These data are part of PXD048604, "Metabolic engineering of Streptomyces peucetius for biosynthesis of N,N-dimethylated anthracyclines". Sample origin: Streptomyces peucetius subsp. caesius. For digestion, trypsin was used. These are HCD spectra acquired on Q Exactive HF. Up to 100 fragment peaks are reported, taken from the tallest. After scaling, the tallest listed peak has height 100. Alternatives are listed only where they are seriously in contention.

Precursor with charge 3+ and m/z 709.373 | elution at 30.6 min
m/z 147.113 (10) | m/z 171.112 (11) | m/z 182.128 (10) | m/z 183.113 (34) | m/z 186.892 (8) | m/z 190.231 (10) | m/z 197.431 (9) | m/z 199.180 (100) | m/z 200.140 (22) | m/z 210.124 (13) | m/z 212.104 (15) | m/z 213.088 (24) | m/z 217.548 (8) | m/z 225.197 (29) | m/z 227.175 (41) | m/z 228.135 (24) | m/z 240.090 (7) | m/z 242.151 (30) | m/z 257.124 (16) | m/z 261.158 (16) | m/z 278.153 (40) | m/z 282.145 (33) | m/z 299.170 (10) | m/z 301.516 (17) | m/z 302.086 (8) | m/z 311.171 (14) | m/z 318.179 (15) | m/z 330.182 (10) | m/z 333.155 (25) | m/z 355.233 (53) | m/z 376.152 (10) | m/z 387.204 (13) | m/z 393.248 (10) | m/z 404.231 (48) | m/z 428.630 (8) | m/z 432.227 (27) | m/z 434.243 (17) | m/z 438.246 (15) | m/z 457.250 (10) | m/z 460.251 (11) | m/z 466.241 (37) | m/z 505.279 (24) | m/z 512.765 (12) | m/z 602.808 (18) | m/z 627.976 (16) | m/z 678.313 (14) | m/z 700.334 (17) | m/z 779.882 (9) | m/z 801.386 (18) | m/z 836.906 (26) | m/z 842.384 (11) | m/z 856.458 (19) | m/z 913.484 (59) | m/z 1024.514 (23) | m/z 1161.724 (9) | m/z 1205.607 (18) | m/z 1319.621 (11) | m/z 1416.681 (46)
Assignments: {"a2": 199.180, "y8": 913.484, "b3": 355.233, "y12": 1416.681, "b2": 227.175, "int IQ": 242.151, "y15++": 836.906, "int QV": 228.135, "int PD": 213.088, "y9-NH3": 1024.514, "int QV-CO": 200.140, "y7": 856.458, "y10++": 602.808, "y14++": 801.386, "y12-NH3++": 700.334, "y2": 261.158, "int AAN": 257.124, "int NP": 212.104, "y9-NH3++": 512.765, "int VA": 171.112, "y4": 460.251, "y11": 1319.621, "int PDY": 376.152, "y8++": 457.250, "y1": 147.113, "int QVA": 299.170}
Peptide: LIQVAANPDYQGPNK[Carbamidomethyl]AQNK [leaning, 70%]
Neutral mass: 2125.097 Da